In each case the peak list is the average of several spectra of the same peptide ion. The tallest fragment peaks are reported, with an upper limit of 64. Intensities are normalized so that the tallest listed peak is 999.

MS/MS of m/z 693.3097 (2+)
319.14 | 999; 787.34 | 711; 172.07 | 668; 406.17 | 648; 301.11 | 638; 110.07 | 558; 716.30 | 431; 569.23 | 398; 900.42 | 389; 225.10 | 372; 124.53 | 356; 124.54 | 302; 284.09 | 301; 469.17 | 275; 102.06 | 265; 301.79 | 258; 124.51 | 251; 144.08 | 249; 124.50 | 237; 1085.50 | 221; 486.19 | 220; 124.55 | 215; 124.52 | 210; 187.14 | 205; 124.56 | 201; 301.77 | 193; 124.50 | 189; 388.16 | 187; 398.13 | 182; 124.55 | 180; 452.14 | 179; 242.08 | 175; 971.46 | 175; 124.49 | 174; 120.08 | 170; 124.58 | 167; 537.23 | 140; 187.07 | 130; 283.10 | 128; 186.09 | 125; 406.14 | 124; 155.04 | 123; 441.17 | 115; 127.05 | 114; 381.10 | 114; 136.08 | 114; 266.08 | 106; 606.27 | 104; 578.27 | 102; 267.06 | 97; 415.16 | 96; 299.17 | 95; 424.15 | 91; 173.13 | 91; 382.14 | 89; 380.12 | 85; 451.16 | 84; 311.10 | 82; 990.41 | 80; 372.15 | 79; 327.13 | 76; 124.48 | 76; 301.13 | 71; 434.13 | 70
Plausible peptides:
1. NGENALAFYSHY, 99%
Modified residues: none; Formula: C63H84N16O20; Intensity explained: 63%; Bonds covered: 9 of 11; Taxon: Escherichia coli; Order not shown by the fragments: N1-G2, H11-Y12
Ion assignments: 319.14: y2, 406.17: y3, 569.23: y4, 716.30: y5, 787.34: y6, 900.42: y7, 971.46: y8, 1085.50: y9, 172.07: b2, 301.11: b3, 415.16: b4, 486.19: b5, 301.13: y2-H2O, 388.16: y3-H2O, 155.04: b2-NH3, 283.10: b3-H2O, 284.09: b3-NH3, 398.13: b4-NH3, 469.17: b5-NH3, 144.08: a2, 186.09: int NA, 187.07: int GE, 225.10: int SH, 299.17: int NAL, 372.15: int GENA, 102.06: immonium E, 110.07: immonium H, 120.08: immonium F, 136.08: immonium Y

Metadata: The sample material stems from Escherichia coli. The fragmentation method was HCD.